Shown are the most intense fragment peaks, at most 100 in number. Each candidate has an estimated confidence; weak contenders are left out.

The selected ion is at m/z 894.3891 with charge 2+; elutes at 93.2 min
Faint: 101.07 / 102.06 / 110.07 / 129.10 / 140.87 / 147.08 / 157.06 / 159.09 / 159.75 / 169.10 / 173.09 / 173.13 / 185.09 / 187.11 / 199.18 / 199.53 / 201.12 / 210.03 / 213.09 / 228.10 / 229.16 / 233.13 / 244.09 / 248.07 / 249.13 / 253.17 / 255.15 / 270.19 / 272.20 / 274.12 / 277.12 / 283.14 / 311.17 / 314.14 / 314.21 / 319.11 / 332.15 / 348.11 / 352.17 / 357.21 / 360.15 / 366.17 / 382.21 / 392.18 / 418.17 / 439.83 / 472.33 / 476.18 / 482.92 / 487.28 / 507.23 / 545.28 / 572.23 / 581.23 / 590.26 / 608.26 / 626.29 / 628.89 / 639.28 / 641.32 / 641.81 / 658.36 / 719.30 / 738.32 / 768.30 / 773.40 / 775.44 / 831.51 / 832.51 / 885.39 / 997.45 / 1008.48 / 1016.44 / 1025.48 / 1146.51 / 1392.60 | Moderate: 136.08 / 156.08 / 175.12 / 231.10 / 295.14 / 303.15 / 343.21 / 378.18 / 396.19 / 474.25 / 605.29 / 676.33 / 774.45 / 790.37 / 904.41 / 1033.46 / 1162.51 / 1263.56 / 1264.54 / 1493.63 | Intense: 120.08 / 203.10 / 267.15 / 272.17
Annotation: 102.06 is immonium E, 120.08 is immonium F, 169.10 is int AP, 175.12 is y1, 203.10 is int TE-CO, 213.09 is int TE-H2O, 231.10 is int TE, 244.09 is int EN, 249.13 is int FT, 255.15 is y2-NH3, 267.15 is a2, 272.17 is y2, 295.14 is b2, 314.14 is int TET-H2O, 332.15 is int TET, 343.21 is y3, 378.18 is b3-H2O, 396.19 is b3, 474.25 is y4, 507.23 is b4-H2O, 605.29 is y5, 608.26 is b5-H2O, 626.29 is b5, 676.33 is y6, 738.32 is y13-H2O^2+, 790.37 is y7, 885.39 is precursor-H2O^2+, 904.41 is y8, 1016.44 is y9-NH3, 1033.46 is y9, 1162.51 is y10, 1263.56 is y11, 1392.60 is y12, 1493.63 is y13
Suggested sequence: FFTETEENNAMMAPR
How sure: high
Modifications: none | Precursor mass error: -1.0 ppm | Cleavages seen: 13 of 14 | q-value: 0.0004 | From protein: Serine/threonine-protein phosphatase (AXG93_3218s1140, A0A176WJC1) | Position in protein: 282-296 | Order not shown by the fragments: none

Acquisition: Origin (species): Marchantia polymorpha. Peptides were produced with trypsin as the protease. For these measurements the instrument was Q Exactive and fragmentation was done by HCD.